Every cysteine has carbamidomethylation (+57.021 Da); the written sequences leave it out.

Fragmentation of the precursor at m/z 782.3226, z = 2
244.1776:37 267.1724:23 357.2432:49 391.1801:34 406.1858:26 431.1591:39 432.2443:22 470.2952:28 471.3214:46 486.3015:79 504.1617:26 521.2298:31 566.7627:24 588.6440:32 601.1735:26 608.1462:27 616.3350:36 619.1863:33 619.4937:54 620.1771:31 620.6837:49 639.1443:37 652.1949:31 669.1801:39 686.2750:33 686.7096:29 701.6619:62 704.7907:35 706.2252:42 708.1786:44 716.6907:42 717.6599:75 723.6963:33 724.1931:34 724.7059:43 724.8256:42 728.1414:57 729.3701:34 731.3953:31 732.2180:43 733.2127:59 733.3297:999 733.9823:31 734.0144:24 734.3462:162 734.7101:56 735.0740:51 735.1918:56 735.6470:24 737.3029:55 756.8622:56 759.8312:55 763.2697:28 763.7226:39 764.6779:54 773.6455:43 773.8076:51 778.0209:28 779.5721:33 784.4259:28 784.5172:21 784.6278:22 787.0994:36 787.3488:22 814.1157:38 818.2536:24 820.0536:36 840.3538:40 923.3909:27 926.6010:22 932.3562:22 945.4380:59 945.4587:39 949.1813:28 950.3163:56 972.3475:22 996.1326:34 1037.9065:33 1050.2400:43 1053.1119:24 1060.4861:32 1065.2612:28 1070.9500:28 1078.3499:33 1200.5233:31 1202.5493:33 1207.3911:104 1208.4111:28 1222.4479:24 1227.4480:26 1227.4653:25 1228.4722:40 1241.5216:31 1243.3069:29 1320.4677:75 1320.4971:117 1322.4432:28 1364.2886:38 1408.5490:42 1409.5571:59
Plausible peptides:
#1 HQAS(ph)DSENEELPK [99%]
Modified residues: phosphorylation on S4 | Chemical formula: C60H95N18O29P | Calculated mass: 1562.6250 Da | Precursor error: +3.6 ppm | Bond coverage: 8 of 12 | Taxon: Homo sapiens | Stretches of unproven order: H1-A3, N8-E9, P12-K13
Identified fragments:
y3: 357.2432
b4-H3PO4: 406.1858
y4: 486.3015
b4: 504.1617
b5-H2O: 601.1735
b5: 619.1863
y12-H2O^2: 704.7907
b6: 706.2252
y6: 729.3701
p-H3PO4^2: 733.3297
p-NH3^2: 773.8076
y8: 945.4587
y9: 1060.4861
b9: 1078.3499
y11-H3PO4: 1200.5233
b10: 1207.3911
y10: 1227.4653
b11: 1320.4677
y12-H2O: 1408.5490
y12-NH3: 1409.5571

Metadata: The sample comes from Homo sapiens. Experimental condition: strain: HEK293T; material: cell lysate; extract: TiO2 phosphopeptide enrichment. Proteolysis: trypsin.